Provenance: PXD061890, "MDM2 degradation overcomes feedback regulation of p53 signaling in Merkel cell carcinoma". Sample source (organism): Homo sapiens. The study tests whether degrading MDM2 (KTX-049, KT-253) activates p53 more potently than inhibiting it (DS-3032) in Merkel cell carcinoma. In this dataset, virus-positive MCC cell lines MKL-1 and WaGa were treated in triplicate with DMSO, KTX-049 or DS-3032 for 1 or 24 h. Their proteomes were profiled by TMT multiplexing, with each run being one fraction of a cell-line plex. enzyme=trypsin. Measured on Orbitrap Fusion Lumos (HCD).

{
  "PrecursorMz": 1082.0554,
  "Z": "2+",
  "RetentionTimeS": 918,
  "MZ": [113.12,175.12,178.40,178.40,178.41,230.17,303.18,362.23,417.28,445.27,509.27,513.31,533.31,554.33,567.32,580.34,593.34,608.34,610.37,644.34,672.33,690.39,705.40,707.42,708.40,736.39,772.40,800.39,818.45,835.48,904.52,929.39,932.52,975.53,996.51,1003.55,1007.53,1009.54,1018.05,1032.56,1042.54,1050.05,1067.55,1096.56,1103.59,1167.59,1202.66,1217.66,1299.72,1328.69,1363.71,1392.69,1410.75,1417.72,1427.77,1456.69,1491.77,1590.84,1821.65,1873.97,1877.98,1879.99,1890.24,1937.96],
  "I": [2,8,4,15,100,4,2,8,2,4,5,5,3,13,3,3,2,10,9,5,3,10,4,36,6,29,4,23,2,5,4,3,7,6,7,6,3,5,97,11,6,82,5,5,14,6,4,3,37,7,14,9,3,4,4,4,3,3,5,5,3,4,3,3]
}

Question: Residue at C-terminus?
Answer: Arginine, R.

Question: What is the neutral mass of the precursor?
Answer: By the relation M = (m/z − 1.00728) × 2, M is 2162.096 Da.

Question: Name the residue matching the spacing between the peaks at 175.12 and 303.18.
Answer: A difference of 128.06 is observed; it matches glutamine (Q), residue mass 128.06.

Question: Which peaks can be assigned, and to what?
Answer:
175.12  y1 +R
303.18  y2 +Q
513.31  y4 +PL
610.37  y5 +P
707.42  y6 +P
835.48  y7 +Q
1096.56  y10 +GGM[Oxidation]
1167.59  y11 +A
1363.71  y13 +PV
1491.77  y14 +Q
362.23  b1 +[TMTpro]-G
509.27  b2 +M[Oxidation]
672.33  b3 +Y
800.39  b4 +Q
996.51  b6 +PV
1067.55  b7 +A
1456.69  b11
593.34  y5-NH3
690.39  y6-NH3
818.45  y7-NH3
975.53  y9-CH4SO
1032.56  y10-CH4SO
1103.59  y11-CH4SO
1202.66  y12-CH4SO
1299.72  y13-CH4SO
1427.77  y14-CH4SO
1590.84  y15-CH4SO
445.27  b2-CH4SO
608.34  b3-CH4SO
736.39  b4-CH4SO
932.52  b6-CH4SO
1003.55  b7-CH4SO
1392.69  b11-CH4SO
644.34  a3
772.40  a4
1050.05  precursor-CH4SO^2
533.31  int(PPPLQ)

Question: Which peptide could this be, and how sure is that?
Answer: [TMTpro]-GM[Oxidation]YQPVAGGM[Oxidation]QPPPLQR
Est. probability: 99%

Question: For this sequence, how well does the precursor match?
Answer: The error is +1.2 ppm relative to the theoretical m/z of 1082.0541.

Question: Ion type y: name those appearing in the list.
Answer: y1, y2, y4, y5, y6, y7, y10, y11, y13 and y14.

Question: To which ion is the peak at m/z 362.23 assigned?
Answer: The peak at m/z 362.23 is b1: the first residue (G), charge 1+.